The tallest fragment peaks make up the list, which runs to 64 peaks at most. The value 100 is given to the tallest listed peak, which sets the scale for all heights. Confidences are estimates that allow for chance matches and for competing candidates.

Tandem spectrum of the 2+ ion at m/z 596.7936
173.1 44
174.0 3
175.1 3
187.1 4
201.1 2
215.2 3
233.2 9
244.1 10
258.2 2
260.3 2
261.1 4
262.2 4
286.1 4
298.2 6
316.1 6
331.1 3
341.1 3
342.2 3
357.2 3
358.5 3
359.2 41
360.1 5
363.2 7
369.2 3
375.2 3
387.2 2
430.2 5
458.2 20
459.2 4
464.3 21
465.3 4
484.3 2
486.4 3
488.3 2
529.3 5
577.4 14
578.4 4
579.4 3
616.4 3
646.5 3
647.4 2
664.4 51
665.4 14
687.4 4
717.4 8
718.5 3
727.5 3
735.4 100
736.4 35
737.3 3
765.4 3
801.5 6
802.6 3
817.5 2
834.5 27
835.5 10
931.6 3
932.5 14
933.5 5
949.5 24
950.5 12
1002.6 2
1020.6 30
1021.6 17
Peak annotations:
ion	m/z
y1	175.1
y2	262.2
y3	363.2
y4	464.3
y5	577.4
y6	664.4
y7	735.4
y8	834.5
y9	949.5
y10	1020.6
b1	173.1
b2	244.1
b3	359.2
b4	458.2
b5	529.3
b6	616.4
y7-H2O	717.4
y8-NH3	817.5
y9-NH3	932.5
y10-H2O	1002.6
b3-H2O	341.1
a3	331.1
a4	430.2
b3 M+1	360.1
b4 M+1	459.2
y4 M+1	465.3
y5 M+1	578.4
y6 M+1	665.4
y7 M+1	736.4
y8 M+1	835.5
y9-NH3 M+1	933.5
y9 M+1	950.5
y10 M+1	1021.6
What it could be: {"[Carbamyl]-EADVASLTTSR": "highly likely, 90%"}
Theoretical neutral mass: 1191.5731 Da
Precursor error: -0.4 ppm
Stretches of unproven order: none

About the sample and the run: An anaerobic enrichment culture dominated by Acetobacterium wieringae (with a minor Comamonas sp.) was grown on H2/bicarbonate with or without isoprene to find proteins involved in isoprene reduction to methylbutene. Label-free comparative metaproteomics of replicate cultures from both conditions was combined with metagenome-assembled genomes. Conditions of this sample: organism: enrichment culture (Acetobacterium wieringae and Comamonas sp.); material: cells; medium: H2/bicarbonate minimal medium; treatment: no isoprene; time: 10 days. Digestion enzyme: trypsin. Run on Orbitrap Fusion Lumos, fragmented with HCD. Low-resolution MS/MS; allow 0.5 m/z on fragment masses.